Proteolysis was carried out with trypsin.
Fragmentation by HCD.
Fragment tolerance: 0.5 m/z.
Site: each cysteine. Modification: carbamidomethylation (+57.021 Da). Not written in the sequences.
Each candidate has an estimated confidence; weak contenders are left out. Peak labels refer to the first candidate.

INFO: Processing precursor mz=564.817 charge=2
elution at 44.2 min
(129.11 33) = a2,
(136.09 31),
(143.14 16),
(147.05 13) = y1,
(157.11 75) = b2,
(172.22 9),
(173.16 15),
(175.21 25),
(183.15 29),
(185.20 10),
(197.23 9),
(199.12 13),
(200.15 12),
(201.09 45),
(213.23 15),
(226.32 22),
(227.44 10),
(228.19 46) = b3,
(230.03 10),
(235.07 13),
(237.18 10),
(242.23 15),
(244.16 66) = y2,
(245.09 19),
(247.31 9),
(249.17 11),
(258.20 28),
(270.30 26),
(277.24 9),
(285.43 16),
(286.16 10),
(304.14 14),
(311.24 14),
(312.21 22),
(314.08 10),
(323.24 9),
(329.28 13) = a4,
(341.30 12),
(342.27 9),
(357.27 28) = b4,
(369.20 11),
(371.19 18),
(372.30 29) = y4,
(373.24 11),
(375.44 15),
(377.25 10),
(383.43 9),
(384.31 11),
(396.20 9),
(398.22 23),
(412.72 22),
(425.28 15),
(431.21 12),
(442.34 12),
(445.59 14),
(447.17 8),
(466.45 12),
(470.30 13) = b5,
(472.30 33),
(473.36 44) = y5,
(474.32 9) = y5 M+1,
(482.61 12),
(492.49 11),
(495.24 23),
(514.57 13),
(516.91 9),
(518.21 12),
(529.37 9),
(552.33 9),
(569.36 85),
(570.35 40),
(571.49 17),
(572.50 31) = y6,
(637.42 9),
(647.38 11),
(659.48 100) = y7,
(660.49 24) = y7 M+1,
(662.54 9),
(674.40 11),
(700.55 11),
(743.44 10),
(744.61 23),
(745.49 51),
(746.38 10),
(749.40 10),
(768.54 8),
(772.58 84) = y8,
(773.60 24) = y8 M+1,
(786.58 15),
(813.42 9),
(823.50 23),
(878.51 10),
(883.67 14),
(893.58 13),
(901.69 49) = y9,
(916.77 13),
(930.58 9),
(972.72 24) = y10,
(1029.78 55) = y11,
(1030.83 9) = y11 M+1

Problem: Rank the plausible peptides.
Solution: VGAELSVTGAPK
Est. probability: 0.99